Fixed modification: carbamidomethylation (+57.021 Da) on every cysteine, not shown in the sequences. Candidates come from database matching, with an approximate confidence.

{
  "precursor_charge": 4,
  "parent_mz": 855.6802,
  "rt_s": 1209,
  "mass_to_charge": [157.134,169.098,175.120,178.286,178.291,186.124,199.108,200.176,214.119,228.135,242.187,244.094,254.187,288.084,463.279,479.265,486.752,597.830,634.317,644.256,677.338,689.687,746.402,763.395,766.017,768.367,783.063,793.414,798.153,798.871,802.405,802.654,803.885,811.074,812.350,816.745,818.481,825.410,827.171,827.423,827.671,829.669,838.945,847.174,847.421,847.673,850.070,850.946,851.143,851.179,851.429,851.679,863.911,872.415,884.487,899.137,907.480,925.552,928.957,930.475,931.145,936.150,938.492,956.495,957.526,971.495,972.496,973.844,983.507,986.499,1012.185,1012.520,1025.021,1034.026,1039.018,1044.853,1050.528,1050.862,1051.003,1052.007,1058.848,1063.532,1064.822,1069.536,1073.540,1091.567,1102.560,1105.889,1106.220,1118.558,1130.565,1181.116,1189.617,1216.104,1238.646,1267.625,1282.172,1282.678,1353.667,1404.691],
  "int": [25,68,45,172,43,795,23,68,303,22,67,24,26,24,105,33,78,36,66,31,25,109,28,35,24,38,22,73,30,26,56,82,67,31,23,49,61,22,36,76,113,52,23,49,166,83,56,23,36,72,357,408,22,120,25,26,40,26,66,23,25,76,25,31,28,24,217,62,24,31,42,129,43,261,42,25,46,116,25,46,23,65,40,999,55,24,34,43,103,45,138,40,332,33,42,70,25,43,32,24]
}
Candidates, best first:
  NVGDDLNEGKPTLPLLHAMHHGTPEQAQMIR (99%)
Modified residues: none; Theoretical neutral mass: 3418.6874 Da; Bonds covered: 20 of 30; Neutral mass: 3418.692 Da; Order taken from the database: N7-E8, G9-K10, P11-L13, P14-L15, P24-E25, Q26-I30
Assigned peaks: 175.12 [y1], 186.12 [a2], 199.11 [internal PT], 214.12 [b2], 228.14 [internal LN], 244.09 [internal NE], 288.08 [internal GDD], 486.75 [y8²⁺], 634.32 [y11²⁺], 677.34 [b13²⁺], 689.69 [y18³⁺], 746.40 [y6], 768.37 [y13²⁺], 783.06 [b22³⁺], 793.41 [y21³⁺], 802.41 [y29⁴⁺], 802.65 [y29⁴⁺ isotope], 803.89 [y14²⁺], 816.75 [b23³⁺], 827.17 [y30⁴⁺], 827.42 [y30⁴⁺ isotope], 827.67 [y30⁴⁺ 2nd isotope], 838.95 [b16²⁺], 851.18 [precursor-H2O⁴⁺], 851.43 [precursor-NH3⁴⁺], 851.68 [precursor-NH3⁴⁺ isotope], 872.42 [y15²⁺], 907.48 [b17²⁺], 928.96 [y16²⁺], 936.15 [y25³⁺], 972.50 [y8], 973.84 [y26³⁺], 1012.19 [y27³⁺], 1012.52 [y27³⁺ isotope], 1025.02 [y18-H2O²⁺], 1034.03 [y18²⁺], 1050.53 [y28³⁺], 1050.86 [y28³⁺ isotope], 1069.54 [y29³⁺], 1073.54 [y9], 1102.56 [y30³⁺], 1130.57 [y10], 1181.12 [y21-NH3²⁺], 1189.62 [y21²⁺], 1216.10 [b23-NH3²⁺], 1267.63 [y11], 1282.17 [y23²⁺], 1282.68 [y23²⁺ isotope], 1353.67 [b13], 1404.69 [y12]

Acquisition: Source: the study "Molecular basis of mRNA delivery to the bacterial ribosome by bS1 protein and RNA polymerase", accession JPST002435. In terms of species, the sample is from Escherichia coli. Sample conditions: fraction: peptide SEC fraction 6. Proteolysis: trypsin. These are HCD spectra acquired on Orbitrap Fusion Lumos.